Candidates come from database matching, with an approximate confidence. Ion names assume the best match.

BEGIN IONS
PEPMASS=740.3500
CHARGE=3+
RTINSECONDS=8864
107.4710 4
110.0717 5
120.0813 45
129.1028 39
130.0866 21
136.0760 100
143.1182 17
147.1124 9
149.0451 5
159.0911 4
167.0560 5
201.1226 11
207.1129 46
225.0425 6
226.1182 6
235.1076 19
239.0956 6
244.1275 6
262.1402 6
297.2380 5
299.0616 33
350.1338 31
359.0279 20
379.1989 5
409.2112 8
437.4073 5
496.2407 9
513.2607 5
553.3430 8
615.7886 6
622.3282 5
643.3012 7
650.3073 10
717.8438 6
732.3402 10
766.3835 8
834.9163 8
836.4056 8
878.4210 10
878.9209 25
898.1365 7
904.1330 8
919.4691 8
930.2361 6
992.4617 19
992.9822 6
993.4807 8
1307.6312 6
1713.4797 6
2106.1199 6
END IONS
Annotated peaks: 147.11 -> y1 +K | 262.14 -> y2 +D | 409.21 -> y3 +F | 496.24 -> y4 +S | 643.30 -> y5 +F | 919.47 -> y7 +YI | 878.92 -> y14 2+ | 992.98 -> y16 2+ +DL | 235.11 -> b2 +YA | 350.13 -> b3 +D | 732.34 -> b12 2+ | 129.10 -> y1-H2O | 130.09 -> y1-NH3 | 244.13 -> y2-H2O | 207.11 -> a2 | 201.12 -> internal-LS | 110.07 -> H immonium | 120.08 -> F immonium | 136.08 -> Y immonium | 993.48 -> y16 2+ iso1
Potential peptides: {"YADLSHN[Deamidated]RLNDYIFSFDK": "toss-up, 45%", "YADLSHNRLN[Deamidated]DYIFSFDK": "toss-up, 40%", "YADLSHNRLNDYIFSFDK selected as M+1": "long shot, 15%"}
Protein: Arginine--tRNA ligase, cytoplasmic (RARS1, P54136)
Protein positions: 505-522
Taxon: Homo sapiens

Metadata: Organism: Homo sapiens. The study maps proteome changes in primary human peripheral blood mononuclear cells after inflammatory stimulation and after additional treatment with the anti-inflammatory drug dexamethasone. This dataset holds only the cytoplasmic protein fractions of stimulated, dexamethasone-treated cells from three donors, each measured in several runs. Protease: trypsin. Peptides were fragmented with HCD.